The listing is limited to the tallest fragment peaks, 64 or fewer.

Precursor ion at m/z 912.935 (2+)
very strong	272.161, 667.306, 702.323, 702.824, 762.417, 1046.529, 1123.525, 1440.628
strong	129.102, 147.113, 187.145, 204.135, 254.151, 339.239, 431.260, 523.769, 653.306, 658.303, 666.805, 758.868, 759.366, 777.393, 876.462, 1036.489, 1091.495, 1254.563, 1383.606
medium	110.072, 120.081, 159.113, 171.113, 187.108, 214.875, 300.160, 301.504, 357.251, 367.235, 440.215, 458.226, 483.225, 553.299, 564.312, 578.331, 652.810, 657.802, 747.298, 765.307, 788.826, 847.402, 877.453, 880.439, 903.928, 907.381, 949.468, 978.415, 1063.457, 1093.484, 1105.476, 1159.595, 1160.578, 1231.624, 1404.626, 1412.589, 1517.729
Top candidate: IGTIGEMSC(cam)NPSFGGIGK, 99%
Mods: carbamidomethylation on C9
Chemical formula: C77H125N21O26S2
Monoisotopic mass: 1823.8546 Da
Backbone bonds with an ion: 13 of 17
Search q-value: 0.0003
Order not shown by the fragments: I1-G2, P11-S12, G14-I16
Explained peaks: y14 at 1440.628 | y8 at 762.417 | y11 at 1123.525 | b3 at 272.161 | y12 at 1254.563 | y2 at 204.135 | b3-H2O at 254.151 | y5 at 431.260 | y10 at 1036.489 | y9 at 876.462 | y1 at 147.113 | y1-H2O at 129.102 | y13 at 1383.606 | b4-H2O at 367.235 | b6-H2O at 553.299 | b2 at 171.113 | y6 at 578.331 | imm F at 120.081 | y2-NH3 at 187.108 | precursor-H2O^2 at 903.928 | b10 at 1063.457

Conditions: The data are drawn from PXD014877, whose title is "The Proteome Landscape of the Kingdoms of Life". Experimental condition: organism: Gallus gallus; fraction: high-pH fraction 7. Cleavage enzyme: trypsin. Spectra from Q Exactive, fragmentation method HCD.